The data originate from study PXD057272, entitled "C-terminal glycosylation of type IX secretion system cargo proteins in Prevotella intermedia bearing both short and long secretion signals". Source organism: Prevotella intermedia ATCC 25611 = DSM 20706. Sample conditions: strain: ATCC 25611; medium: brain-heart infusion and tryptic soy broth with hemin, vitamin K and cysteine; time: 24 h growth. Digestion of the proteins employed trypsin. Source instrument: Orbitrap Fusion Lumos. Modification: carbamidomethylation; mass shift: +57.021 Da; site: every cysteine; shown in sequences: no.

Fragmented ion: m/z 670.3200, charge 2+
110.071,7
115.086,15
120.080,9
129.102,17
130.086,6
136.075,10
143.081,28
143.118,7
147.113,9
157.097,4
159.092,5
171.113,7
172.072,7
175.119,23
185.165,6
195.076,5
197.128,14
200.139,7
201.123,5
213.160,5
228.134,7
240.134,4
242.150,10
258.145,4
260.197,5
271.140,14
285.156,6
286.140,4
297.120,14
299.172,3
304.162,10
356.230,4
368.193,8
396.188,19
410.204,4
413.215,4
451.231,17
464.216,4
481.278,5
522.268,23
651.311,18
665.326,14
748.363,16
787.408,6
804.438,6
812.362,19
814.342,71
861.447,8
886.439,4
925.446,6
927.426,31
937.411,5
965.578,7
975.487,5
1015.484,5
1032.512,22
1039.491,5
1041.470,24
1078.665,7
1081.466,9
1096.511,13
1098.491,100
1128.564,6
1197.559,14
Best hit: AAVGNIM(+31.99)EAFER
Reliability: 90%
Modified residues: dioxidation on M7
Calculated mass: 1338.6238 Da
Precursor mass error: +1.2 ppm
Cleavages seen: 10 of 11
Observed mass: 1338.625 Da
Order taken from the database: none
Peak assignments: y1 at 175.119, y2 at 304.162, y3 at 451.231, y4 at 522.268, y5 at 651.311, y6 at 814.342, y7 at 927.426, y7(2+) at 464.216, y8 at 1041.470, y9 at 1098.491, y10 at 1197.559, b2 at 143.081, b3 at 242.150, b4 at 299.172, b5 at 413.215, y9-NH3 at 1081.466, b5-NH3 at 396.188, a2 at 115.086, int VG-CO at 129.102, int AV-CO at 143.118, int VG at 157.097, int AV at 171.113, int GN at 172.072, int NI-CO at 200.139, int NI at 228.134, int VGN at 271.140, int GNI at 285.156, F immonium at 120.080